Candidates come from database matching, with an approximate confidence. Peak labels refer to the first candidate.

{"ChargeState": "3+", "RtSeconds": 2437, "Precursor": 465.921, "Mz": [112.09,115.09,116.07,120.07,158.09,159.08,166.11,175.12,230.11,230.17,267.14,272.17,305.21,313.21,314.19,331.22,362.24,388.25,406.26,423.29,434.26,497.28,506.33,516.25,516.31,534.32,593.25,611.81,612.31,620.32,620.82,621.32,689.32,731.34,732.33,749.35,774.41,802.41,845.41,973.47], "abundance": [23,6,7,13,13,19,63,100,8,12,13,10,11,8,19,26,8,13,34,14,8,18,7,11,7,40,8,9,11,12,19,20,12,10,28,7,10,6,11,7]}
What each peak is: 112.09 is imm. R-NH3; 158.09 is y1-NH3; 166.11 is y2++; 175.12 is y1; 267.14 is y4++; 305.21 is tag ion; 313.21 is y2-H2O; 314.19 is y2-NH3; 331.22 is y2; 406.26 is b1; 506.33 is a2; 516.25 is y4-NH3; 516.31 is b2-H2O; 534.32 is b2; 731.34 is y6-H2O; 732.33 is y6-NH3; 749.35 is y6; 845.41 is y7-NH3; 973.47 is y8-NH3
Top hit: [TMTpro]-TQISESDRR
Confidence: high
Competing matches: none in contention
Modified residues: a TMTpro tag on the N-terminus; Elemental formula: C50[13C]7H99N17[15N]2O21; Intensity explained: 64%; Cleavages seen: 6 of 8; Observed mass: 1394.741 Da; Order not shown by the fragments: S4-E5, S6-D7

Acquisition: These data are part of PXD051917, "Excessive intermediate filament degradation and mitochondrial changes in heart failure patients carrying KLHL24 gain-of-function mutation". Derived from Homo sapiens. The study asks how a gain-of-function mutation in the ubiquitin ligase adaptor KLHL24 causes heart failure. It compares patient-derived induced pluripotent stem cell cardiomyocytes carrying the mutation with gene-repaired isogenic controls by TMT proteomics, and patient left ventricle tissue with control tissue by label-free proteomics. The proteins had been digested by trypsin. The spectra come from Orbitrap Exploris 480, and fragmentation was by HCD.